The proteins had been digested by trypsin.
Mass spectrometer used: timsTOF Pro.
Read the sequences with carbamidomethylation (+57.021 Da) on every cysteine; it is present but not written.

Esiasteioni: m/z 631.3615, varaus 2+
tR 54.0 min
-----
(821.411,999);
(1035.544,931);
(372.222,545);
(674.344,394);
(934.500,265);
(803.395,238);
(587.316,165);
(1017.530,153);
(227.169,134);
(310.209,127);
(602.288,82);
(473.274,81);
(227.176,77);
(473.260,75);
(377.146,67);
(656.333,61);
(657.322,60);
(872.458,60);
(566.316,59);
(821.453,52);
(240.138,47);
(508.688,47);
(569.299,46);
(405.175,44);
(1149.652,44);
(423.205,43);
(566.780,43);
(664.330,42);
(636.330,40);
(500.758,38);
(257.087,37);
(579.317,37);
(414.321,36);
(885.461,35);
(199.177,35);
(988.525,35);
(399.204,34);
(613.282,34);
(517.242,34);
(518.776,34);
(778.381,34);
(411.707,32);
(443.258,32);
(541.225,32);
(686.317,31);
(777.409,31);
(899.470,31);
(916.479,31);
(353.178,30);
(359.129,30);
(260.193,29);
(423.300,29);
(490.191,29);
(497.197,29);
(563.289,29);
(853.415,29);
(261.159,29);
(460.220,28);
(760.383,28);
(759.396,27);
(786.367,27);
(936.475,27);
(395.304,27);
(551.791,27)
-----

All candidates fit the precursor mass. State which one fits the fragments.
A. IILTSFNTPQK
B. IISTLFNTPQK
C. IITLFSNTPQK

Answer: C
Matched b and y ions by option: 6 for A, 5 for B and 8 for C.

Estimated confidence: firm, 99%
Peak identities:
- 821.411: y7
- 1035.544: y9
- 372.222: y3
- 674.344: y6
- 934.500: y8
- 803.395: y7-H2O
- 587.316: y5
- 1017.530: y9-H2O
- 310.209: b3-H2O
- 473.274: y4
- 227.176: b2
- 656.333: y6-H2O
- 657.322: y6-NH3
- 566.316: y10-NH3²⁺
- 569.299: y5-H2O
- 199.177: a2
- 916.479: y8-H2O
- 423.300: b4-H2O
- 261.159: int. LF